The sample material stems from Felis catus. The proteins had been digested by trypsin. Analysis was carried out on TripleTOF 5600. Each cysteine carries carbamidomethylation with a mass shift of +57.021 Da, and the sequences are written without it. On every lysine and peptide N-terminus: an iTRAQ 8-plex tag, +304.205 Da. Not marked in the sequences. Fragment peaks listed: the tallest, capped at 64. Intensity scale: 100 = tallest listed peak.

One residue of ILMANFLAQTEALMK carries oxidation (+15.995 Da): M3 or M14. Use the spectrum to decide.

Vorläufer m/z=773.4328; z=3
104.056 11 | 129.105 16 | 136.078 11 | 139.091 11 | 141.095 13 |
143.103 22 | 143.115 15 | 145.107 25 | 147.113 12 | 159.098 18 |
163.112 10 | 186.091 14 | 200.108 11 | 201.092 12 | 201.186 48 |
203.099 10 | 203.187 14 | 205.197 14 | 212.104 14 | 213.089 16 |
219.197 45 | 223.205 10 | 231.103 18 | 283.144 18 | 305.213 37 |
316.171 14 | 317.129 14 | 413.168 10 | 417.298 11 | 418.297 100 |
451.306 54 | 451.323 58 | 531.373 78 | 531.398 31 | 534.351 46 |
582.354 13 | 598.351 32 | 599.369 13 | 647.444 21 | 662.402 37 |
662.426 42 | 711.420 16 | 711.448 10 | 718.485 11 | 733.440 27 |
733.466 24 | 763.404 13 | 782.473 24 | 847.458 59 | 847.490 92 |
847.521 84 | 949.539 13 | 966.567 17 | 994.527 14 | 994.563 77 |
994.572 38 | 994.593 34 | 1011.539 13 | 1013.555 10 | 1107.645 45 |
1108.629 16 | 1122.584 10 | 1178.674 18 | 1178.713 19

The position is M14, as in ILMANFLAQTEALM[Oxidation]K. Modification at M14 explains b3 at 662.426, b5 at 847.490 and b7 at 1107.645; modification at M3 does not.

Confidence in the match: very strong, 99%
Annotated peaks: 418.297: b1, 847.490: b5, 847.521: y5-CH4SO, 531.373: b2, 994.563: y6-H2O, 451.323: y1, 534.351: y2-CH4SO, 1107.645: b7, 662.426: b3, 994.572: b6, 305.213: whole tag, 598.351: y2, 733.466: b4, 782.473: y4, 647.444: y3-CH4SO, 1178.674: b8, 316.171: internal-LMA, 317.129: internal-MAN, 711.448: y3